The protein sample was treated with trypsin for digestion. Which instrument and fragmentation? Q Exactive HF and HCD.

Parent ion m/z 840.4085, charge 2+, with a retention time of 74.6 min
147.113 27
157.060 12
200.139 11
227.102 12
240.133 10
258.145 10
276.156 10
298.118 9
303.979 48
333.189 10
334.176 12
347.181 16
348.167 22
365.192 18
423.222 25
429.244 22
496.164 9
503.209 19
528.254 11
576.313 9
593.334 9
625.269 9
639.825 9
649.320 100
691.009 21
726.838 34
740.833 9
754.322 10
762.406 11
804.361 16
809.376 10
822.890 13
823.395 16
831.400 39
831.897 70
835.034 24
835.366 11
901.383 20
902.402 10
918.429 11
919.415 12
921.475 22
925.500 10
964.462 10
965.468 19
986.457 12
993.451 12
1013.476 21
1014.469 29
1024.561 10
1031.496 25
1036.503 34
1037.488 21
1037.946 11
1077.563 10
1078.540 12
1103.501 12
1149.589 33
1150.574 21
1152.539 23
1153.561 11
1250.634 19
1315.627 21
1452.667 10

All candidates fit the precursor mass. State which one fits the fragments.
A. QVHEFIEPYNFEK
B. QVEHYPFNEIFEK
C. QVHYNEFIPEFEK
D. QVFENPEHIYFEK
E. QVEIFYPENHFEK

C, peptide QVHYNEFIPEFEK. Tally of matched b and y ions: 7 for A, 5 for B, 13 for C, 6 for D and 5 for E.

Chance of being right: 99%
Annotation:
| m/z | ion |
|---|---|
| 147.113 | y1 |
| 200.139 | a2 |
| 227.102 | int. PE |
| 258.145 | y2-H2O |
| 276.156 | y2 |
| 347.181 | b3-H2O |
| 348.167 | b3-NH3 |
| 365.192 | b3 |
| 423.222 | y3 |
| 503.209 | int. PEFE |
| 528.254 | b4 |
| 625.269 | b5-NH3 |
| 649.320 | y5 |
| 726.838 | y11²⁺ |
| 754.322 | b6-NH3 |
| 762.406 | y6 |
| 831.400 | parent-H2O²⁺ |
| 831.897 | parent-NH3²⁺ |
| 901.383 | b7-NH3 |
| 918.429 | b7 |
| 1013.476 | b8-H2O |
| 1014.469 | b8-NH3 |
| 1031.496 | b8 |
| 1152.539 | y9 |
| 1315.627 | y10 |
| 1452.667 | y11 |